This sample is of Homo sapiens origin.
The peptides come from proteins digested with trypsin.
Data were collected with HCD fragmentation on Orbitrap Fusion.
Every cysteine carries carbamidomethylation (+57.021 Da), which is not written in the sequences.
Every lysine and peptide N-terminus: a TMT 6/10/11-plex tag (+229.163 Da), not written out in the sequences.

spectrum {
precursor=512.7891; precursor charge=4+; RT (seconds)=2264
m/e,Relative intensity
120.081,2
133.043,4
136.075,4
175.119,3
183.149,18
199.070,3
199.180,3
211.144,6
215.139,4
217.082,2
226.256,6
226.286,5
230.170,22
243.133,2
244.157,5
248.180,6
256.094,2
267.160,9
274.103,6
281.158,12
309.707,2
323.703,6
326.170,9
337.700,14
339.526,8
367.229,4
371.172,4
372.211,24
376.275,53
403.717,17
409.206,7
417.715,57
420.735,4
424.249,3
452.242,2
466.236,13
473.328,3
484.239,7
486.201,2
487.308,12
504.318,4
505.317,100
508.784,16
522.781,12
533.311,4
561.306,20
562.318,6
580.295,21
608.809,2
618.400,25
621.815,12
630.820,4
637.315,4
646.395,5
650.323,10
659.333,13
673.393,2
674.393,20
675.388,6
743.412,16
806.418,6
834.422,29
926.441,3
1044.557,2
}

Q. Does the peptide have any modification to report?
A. No modification to report.

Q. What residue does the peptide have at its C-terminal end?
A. K, that is, lysine.

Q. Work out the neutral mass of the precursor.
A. 2047.127 Da, calculated as (m/z − 1.00728) × 4.

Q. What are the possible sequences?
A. HGHLCPIDTGLIEK
Conf.: 99%

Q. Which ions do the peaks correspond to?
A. C(cam) immonium = 133.043; PI-CO internal = 183.149; DT-H2O internal = 199.070; PI internal = 211.144; IE-CO internal = 215.139; DT internal = 217.082; whole tag = 230.170; IE internal = 243.133; y2-H2O(2+) = 244.157; DTG-H2O internal = 256.094; DTG internal = 274.103; b3(2+) = 281.158; y3(2+) = 309.707; PID internal = 326.170; b4(2+) = 337.700; b1 = 367.229; LCP internal = 371.172; y1 = 376.275; b5(2+) = 417.715; b2 = 424.249; b6(2+) = 466.236; PIDTG internal = 484.239; CPID internal = 486.201; y2-H2O = 487.308; y2 = 505.317; b7(2+) = 522.781; a3 = 533.311; b3 = 561.306; b8(2+) = 580.295; y3 = 618.400; b9-H2O(2+) = 621.815; b9(2+) = 630.820; a4 = 646.395; b10-H2O(2+) = 650.323; b10(2+) = 659.333; b4 = 674.393; b5 = 834.422; b7 = 1044.557

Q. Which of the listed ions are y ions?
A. y1, y2 and y3.

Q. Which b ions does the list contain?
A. b1, b2, b3, b4, b5, b6, b7, b8, b9 and b10.

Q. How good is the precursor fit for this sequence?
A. Against the calculated m/z of 512.7895, the error is -0.8 ppm.